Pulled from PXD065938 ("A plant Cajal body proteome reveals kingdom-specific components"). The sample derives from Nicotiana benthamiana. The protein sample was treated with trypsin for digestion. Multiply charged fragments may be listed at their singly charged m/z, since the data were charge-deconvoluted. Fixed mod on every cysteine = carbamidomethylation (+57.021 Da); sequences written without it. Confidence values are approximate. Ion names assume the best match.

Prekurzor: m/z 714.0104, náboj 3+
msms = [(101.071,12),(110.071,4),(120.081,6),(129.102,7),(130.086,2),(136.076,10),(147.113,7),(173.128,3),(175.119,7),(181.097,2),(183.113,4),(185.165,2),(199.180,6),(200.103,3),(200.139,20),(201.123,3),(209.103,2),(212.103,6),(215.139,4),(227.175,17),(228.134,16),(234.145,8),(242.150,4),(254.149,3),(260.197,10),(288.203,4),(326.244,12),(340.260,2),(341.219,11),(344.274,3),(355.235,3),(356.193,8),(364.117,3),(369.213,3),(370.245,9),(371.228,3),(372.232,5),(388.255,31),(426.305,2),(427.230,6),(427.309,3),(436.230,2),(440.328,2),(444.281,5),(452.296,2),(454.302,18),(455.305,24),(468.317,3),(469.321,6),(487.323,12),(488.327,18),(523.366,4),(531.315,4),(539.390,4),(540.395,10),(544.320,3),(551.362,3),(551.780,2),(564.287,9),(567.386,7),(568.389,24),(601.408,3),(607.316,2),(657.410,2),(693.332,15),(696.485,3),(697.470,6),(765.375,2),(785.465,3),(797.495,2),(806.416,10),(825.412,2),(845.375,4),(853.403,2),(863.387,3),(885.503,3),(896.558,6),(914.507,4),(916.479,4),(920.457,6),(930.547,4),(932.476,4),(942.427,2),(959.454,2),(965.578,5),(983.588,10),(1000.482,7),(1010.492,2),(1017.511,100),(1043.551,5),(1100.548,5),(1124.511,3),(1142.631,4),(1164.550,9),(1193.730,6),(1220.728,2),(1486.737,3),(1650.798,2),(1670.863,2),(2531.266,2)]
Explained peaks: y1 175.119, y3 436.230, y4 564.287, y5 693.332, y6 806.416, y7 920.457, y8 1017.511, y9 1164.550, b2 228.134, b3 356.193, b4 427.230, b8 863.387, y8-NH3 1000.482, y9-CH4SO 1100.548, y13-CH4SO 1486.737, b8-H2O 845.375, b9-NH3 959.454, a2 200.139, immonium Q 101.071, immonium F 120.081, immonium Y 136.076
Top candidate: NLQAYN(+0.98)GTLM(+15.99)PNIEQNFR
Reliability: probable, 95%
Precursor mass error: +1.8 ppm | Matched intensity: 37% | Neutral mass: 2139.009 Da